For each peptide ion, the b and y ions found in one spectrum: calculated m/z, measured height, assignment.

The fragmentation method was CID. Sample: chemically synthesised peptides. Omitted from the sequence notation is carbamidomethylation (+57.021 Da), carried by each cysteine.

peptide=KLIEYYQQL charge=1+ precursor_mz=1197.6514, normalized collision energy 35
* (355.270 2) "b3"
* (388.219 25) "y3"
* (484.313 46) "b4"
* (551.282 44) "y4"
* (647.376 250) "b5"
* (714.346 33) "y5"
* (810.440 473) "b6"
* (843.388 40) "y6"
* (938.498 737) "b7"
* (956.472 19) "y7"
* (1066.557 999) "b8"
* (1069.556 42) "y8"

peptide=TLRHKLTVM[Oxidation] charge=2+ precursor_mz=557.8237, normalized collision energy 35
* (166.053 136) "y1"
* (215.139 20) "b2"
* (265.122 99) "y2"
* (304.178 6) "y5 2+"
* (366.169 80) "y3"
* (371.240 87) "b3"
* (375.243 51) "b6 2+"
* (450.758 76) "y7 2+"
* (475.301 999) "b8 2+"
* (479.253 83) "y4"
* (507.300 124) "y8 2+"
* (508.299 118) "b4"
* (607.348 50) "y5"
* (636.394 170) "b5"
* (744.407 62) "y6"
* (749.478 225) "b6"
* (850.526 69) "b7"
* (900.508 27) "y7"
* (949.594 297) "b8"

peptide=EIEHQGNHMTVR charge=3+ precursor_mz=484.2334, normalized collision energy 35
* (175.119 50) "y1"
* (243.134 54) "b2"
* (253.641 4) "y4 2+"
* (274.187 40) "y2"
* (322.171 306) "y5 2+"
* (372.177 17) "b3"
* (375.235 541) "y3"
* (379.192 62) "y6 2+"
* (404.683 21) "b7 2+"
* (407.703 329) "y7 2+"
* (471.732 235) "y8 2+"
* (506.276 670) "y4"
* (509.235 27) "b4"
* (538.733 62) "b9 2+"
* (540.262 729) "y9 2+"
* (589.256 15) "b10 2+"
* (604.783 999) "y10 2+"
* (637.294 25) "b5"
* (638.791 46) "b11 2+"
* (643.334 62) "y5"
* (661.325 31) "y11 2+"
* (694.315 14) "b6"
* (757.377 5) "y6"
* (808.358 35) "b7"
* (814.399 34) "y7"
* (942.457 28) "y8"
* (945.417 8) "b8"

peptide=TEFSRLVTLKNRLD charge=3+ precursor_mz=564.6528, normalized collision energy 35
* (202.119 1) "y3 2+"
* (231.098 79) "b2"
* (247.129 4) "y2"
* (259.140 1) "y4 2+"
* (311.153 7) "b5 2+"
* (323.188 47) "y5 2+"
* (367.695 15) "b6 2+"
* (378.166 6) "b3"
* (379.730 40) "y6 2+"
* (403.230 62) "y3"
* (417.229 9) "b7 2+"
* (430.253 75) "y7 2+"
* (465.198 8) "b4"
* (467.753 17) "b8 2+"
* (479.788 13) "y8 2+"
* (517.273 250) "y4"
* (524.295 36) "b9 2+"
* (536.330 38) "y9 2+"
* (588.343 7) "b10 2+"
* (614.380 17) "y10 2+"
* (621.299 21) "b5"
* (645.364 190) "b11 2+"
* (645.368 190) "y5"
* (657.896 80) "y11 2+"
* (723.415 98) "b12 2+"
* (731.430 999) "y12 2+"
* (734.383 54) "b6"
* (758.452 79) "y6"
* (779.957 7) "b13 2+"
* (795.952 92) "y13 2+"
* (833.452 72) "b7"
* (859.500 119) "y7"
* (934.499 56) "b8"
* (958.568 8) "y8"
* (1047.583 58) "b9"
* (1071.652 4) "y9"
* (1175.678 1) "b10"
* (1227.753 1) "y10"
* (1289.721 1) "b11"

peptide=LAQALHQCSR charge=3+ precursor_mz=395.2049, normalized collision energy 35
* (131.579 1) "y2 2+"
* (175.119 3) "y1"
* (185.128 123) "b2"
* (211.594 1) "y3 2+"
* (262.151 3) "y2"
* (275.624 5) "y4 2+"
* (313.187 25) "b3"
* (317.687 15) "b6 2+"
* (344.153 50) "y5 2+"
* (381.716 5) "b7 2+"
* (384.224 29) "b4"
* (400.695 9) "y6 2+"
* (422.182 10) "y3"
* (436.214 205) "y7 2+"
* (461.732 12) "b8 2+"
* (497.308 5) "b5"
* (500.243 999) "y8 2+"
* (505.248 2) "b9 2+"
* (535.762 275) "y9 2+"
* (550.240 21) "y4"
* (634.367 3) "b6"
* (687.299 6) "y5"
* (762.426 1) "b7"
* (800.383 2) "y6"
* (871.420 1) "y7"

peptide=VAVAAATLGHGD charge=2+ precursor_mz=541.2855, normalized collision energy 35
* (171.113 171) "b2"
* (191.066 129) "y2"
* (270.181 320) "b3"
* (300.143 64) "y6 2+"
* (328.125 343) "y3"
* (335.661 9) "y7 2+"
* (341.218 477) "b4"
* (371.180 32) "y8 2+"
* (385.147 984) "y4"
* (406.698 18) "y9 2+"
* (412.255 512) "b5"
* (446.256 220) "b10 2+"
* (456.233 516) "y10 2+"
* (474.767 368) "b11 2+"
* (483.293 699) "b6"
* (491.751 65) "y11 2+"
* (498.231 610) "y5"
* (584.340 190) "b7"
* (599.278 741) "y6"
* (670.315 999) "y7"
* (697.424 579) "b8"
* (741.353 893) "y8"
* (754.446 266) "b9"
* (812.390 966) "y9"
* (891.505 240) "b10"
* (911.458 784) "y10"
* (948.526 55) "b11"
* (982.495 56) "y11"

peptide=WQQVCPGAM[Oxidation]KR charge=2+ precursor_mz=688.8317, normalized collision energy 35
* (303.214 22) "y2"
* (315.145 301) "b2"
* (338.184 15) "y6 2+"
* (418.199 27) "y7 2+"
* (443.204 235) "b3"
* (450.249 63) "y3"
* (521.286 31) "y4"
* (531.763 253) "y9 2+"
* (542.272 226) "b4"
* (578.308 89) "y5"
* (595.792 77) "y10 2+"
* (601.776 74) "b10 2+"
* (675.361 943) "y6"
* (702.303 92) "b5"
* (799.356 8) "b6"
* (835.391 999) "y7"
* (856.377 14) "b7"
* (927.414 50) "b8"
* (934.460 494) "y8"
* (1062.518 664) "y9"
* (1074.450 33) "b9"
* (1190.577 15) "y10"
* (1202.545 64) "b10"

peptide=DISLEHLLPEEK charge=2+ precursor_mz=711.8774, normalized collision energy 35
* (229.118 17) "b2"
* (276.155 139) "y2"
* (316.150 38) "b3"
* (348.172 1) "b6 2+"
* (405.198 14) "y3"
* (429.234 15) "b4"
* (433.243 39) "y7 2+"
* (461.256 1) "b8 2+"
* (497.764 20) "y8 2+"
* (502.251 967) "y4"
* (554.306 67) "y9 2+"
* (558.277 39) "b5"
* (597.822 507) "y10 2+"
* (615.335 273) "y5"
* (638.825 6) "b11 2+"
* (654.364 322) "y11 2+"
* (695.336 125) "b6"
* (728.419 135) "y6"
* (808.420 401) "b7"
* (865.478 336) "y7"
* (921.504 999) "b8"
* (994.520 195) "y8"
* (1018.557 18) "b9"
* (1107.604 39) "y9"
* (1147.599 234) "b10"
* (1194.636 102) "y10"
* (1276.642 86) "b11"

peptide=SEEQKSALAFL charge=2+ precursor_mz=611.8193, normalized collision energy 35
* (217.082 35) "b2"
* (279.170 373) "y2"
* (345.159 2) "b6 2+"
* (346.124 33) "b3"
* (350.207 103) "y3"
* (375.231 3) "y7 2+"
* (437.219 18) "b8 2+"
* (439.261 6) "y8 2+"
* (463.292 111) "y4"
* (472.738 130) "b9 2+"
* (474.183 70) "b4"
* (503.782 91) "y9 2+"
* (534.329 27) "y5"
* (546.272 999) "b10 2+"
* (568.303 22) "y10 2+"
* (602.278 251) "b5"
* (621.361 41) "y6"
* (689.310 27) "b6"
* (749.456 88) "y7"
* (760.347 86) "b7"
* (873.431 268) "b8"
* (877.514 39) "y8"
* (944.468 694) "b9"
* (1006.557 52) "y9"
* (1091.537 50) "b10"

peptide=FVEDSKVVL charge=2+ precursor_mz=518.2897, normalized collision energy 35
* (231.170 92) "y2"
* (247.144 377) "b2"
* (273.186 1) "y5 2+"
* (330.239 7) "y3"
* (376.187 72) "b3"
* (395.221 19) "y7 2+"
* (403.208 43) "b7 2+"
* (444.755 36) "y8 2+"
* (452.742 490) "b8 2+"
* (458.334 28) "y4"
* (545.366 69) "y5"
* (578.246 31) "b5"
* (660.393 201) "y6"
* (706.341 49) "b6"
* (789.435 999) "y7"
* (805.409 309) "b7"
* (888.504 25) "y8"
* (904.477 513) "b8"

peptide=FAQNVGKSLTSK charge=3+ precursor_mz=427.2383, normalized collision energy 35
* (147.113 4) "y1"
* (168.100 1) "y3 2+"
* (219.113 123) "b2"
* (224.642 1) "y4 2+"
* (234.145 7) "y2"
* (268.158 2) "y5 2+"
* (332.205 7) "y6 2+"
* (335.193 30) "y3"
* (347.171 10) "b3"
* (360.716 34) "y7 2+"
* (373.203 4) "b7 2+"
* (410.250 13) "y8 2+"
* (416.719 5) "b8 2+"
* (448.277 11) "y4"
* (461.214 9) "b4"
* (467.272 74) "y9 2+"
* (473.261 3) "b9 2+"
* (531.301 999) "y10 2+"
* (535.309 46) "y5"
* (560.283 10) "b5"
* (566.820 812) "y11 2+"
* (567.301 812) "b11 2+"
* (617.304 4) "b6"
* (663.404 4) "y6"
* (720.425 26) "y7"
* (745.399 2) "b7"
* (819.493 6) "y8"
* (832.431 2) "b8"
* (933.536 5) "y9"
* (945.515 1) "b9"
* (1046.563 1) "b10"

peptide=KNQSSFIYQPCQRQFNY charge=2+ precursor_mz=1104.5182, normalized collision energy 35
* (371.204 10) "b3"
* (443.193 2) "y3"
* (458.236 12) "b4"
* (545.268 18) "b5"
* (571.251 6) "y4"
* (597.301 4) "b10 2+"
* (677.316 18) "b11 2+"
* (692.336 41) "b6"
* (702.312 2) "y10 2+"
* (727.352 79) "y5"
* (741.346 6) "b12 2+"
* (758.854 9) "y11 2+"
* (805.420 151) "b7"
* (819.396 22) "b13 2+"
* (832.388 4) "y12 2+"
* (855.411 59) "y6"
* (875.904 13) "y13 2+"
* (883.426 52) "b14 2+"
* (919.420 8) "y14 2+"
* (956.960 118) "b15 2+"
* (968.484 195) "b8"
* (983.449 22) "y15 2+"
* (1013.981 313) "b16 2+"
* (1015.441 70) "y7"
* (1040.471 101) "y16 2+"
* (1096.542 56) "b9"
* (1112.494 999) "y8"
* (1193.595 9) "b10"
* (1240.553 349) "y9"
* (1353.626 22) "b11"
* (1403.616 582) "y10"
* (1481.684 28) "b12"
* (1516.700 184) "y11"
* (1637.785 29) "b13"
* (1663.769 83) "y12"
* (1750.801 58) "y13"
* (1765.844 2) "b14"
* (1837.833 55) "y14"
* (1912.912 1) "b15"
* (1965.891 37) "y15"

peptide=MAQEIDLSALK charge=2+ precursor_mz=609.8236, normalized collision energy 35
* (203.085 64) "b2"
* (260.197 70) "y2"
* (266.179 5) "y5 2+"
* (331.143 354) "b3"
* (331.234 354) "y3"
* (380.234 39) "y7 2+"
* (418.266 501) "y4"
* (460.186 311) "b4"
* (508.785 828) "y9 2+"
* (531.350 309) "y5"
* (544.303 147) "y10 2+"
* (573.270 456) "b5"
* (646.377 838) "y6"
* (688.297 160) "b6"
* (759.461 714) "y7"
* (801.381 129) "b7"
* (888.413 999) "b8"
* (888.504 999) "y8"
* (959.450 114) "b9"
* (1016.562 312) "y9"
* (1072.534 208) "b10"
* (1087.599 174) "y10"